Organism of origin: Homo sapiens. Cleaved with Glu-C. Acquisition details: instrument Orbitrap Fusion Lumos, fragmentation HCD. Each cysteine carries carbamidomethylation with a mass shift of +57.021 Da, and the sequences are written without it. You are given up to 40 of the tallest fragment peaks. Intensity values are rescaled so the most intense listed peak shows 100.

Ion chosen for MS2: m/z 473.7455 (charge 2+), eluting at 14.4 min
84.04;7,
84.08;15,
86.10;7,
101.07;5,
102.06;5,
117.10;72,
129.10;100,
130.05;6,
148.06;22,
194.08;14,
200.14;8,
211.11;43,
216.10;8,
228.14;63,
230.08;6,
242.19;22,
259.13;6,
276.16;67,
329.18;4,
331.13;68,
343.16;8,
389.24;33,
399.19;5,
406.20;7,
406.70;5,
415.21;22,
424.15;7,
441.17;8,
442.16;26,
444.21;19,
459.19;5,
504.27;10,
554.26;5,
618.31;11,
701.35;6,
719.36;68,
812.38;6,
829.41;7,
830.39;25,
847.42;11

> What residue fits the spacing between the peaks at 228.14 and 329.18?
Delta = 101.04; match: threonine (T) (residue mass 101.05).

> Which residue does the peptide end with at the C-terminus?
Glutamate, E.

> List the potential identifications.
VQTNDLKE
Confidence: 0.99

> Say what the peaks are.
719.36 → y6
331.13 → int. TND
276.16 → y2
228.14 → b2
211.11 → b2-NH3
389.24 → y3
830.39 → y7-NH3
148.06 → y1
415.21 → y7-H2O++
242.19 → int. LK
444.21 → int. TNDL
84.08 → immonium K-NH3
618.31 → y5
847.42 → y7
504.27 → y4
216.10 → int. TN
200.14 → a2
343.16 → int. NDL
84.04 → immonium E-H2O
86.10 → immonium L/I
829.41 → y7-H2O
701.35 → y6-H2O
230.08 → int. ND
130.05 → y1-H2O
259.13 → y2-NH3
102.06 → immonium E
101.07 → immonium Q
459.19 → int. QTND
329.18 → b3

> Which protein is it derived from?
Small ribosomal subunit protein eS1 (RPS3A, P61247), residues 176 to 183.

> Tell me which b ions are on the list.
b2 and b3.

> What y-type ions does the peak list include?
y1, y2, y3, y4, y5, y6 and y7.

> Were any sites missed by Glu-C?
None were missed.